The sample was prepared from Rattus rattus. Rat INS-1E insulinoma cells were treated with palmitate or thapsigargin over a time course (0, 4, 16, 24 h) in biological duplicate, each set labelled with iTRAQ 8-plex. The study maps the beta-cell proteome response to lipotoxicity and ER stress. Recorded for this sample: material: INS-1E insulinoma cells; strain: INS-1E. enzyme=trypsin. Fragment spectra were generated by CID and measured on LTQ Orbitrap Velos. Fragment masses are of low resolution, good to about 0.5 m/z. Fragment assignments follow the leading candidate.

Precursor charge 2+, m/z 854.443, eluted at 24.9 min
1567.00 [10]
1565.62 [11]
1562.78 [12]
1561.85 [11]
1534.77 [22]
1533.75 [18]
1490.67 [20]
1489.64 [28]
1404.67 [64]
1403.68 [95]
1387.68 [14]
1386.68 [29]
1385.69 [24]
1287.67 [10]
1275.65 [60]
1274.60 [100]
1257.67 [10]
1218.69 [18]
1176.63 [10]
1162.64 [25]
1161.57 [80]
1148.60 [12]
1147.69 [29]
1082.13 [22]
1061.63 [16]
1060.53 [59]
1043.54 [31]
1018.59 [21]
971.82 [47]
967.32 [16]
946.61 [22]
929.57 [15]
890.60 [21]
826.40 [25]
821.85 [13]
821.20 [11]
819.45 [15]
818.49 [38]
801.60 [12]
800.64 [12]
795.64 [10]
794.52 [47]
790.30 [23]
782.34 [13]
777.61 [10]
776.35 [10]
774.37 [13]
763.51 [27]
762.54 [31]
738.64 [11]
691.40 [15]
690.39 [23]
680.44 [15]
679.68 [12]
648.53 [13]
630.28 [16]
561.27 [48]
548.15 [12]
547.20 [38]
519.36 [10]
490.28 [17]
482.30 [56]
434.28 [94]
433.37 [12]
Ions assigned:
  490.28 y4
  561.27 y5
  690.39 y6
  818.49 y7
  946.61 y8
  1060.53 y9
  1161.57 y10
  1274.60 y11
  434.28 b1
  547.20 b2
  648.53 b3
  762.54 b4
  890.60 b5
  1018.59 b6
  1147.69 b7
  1218.69 b8
  1533.75 b11
  1257.67 y11-NH3
  630.28 b3-H2O
  1287.67 b9-H2O
  1386.68 b10-H2O
  519.36 a2
  548.15 b2 isotope
  819.45 y7 isotope
  1061.63 y9 isotope
  1148.60 b7 isotope
  1162.64 y10 isotope
  1275.65 y11 isotope
  1534.77 b11 isotope
Candidate: [+304.2054]-ELTNQQEASVER
Posterior probability: 99%
Not ruled out: -
Molecular formula: C63[13C]7H118N21[15N]O27
Theoretical neutral mass: 1706.8742 Da
Matched intensity: 54%
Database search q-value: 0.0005
Measured neutral mass: 1706.871 Da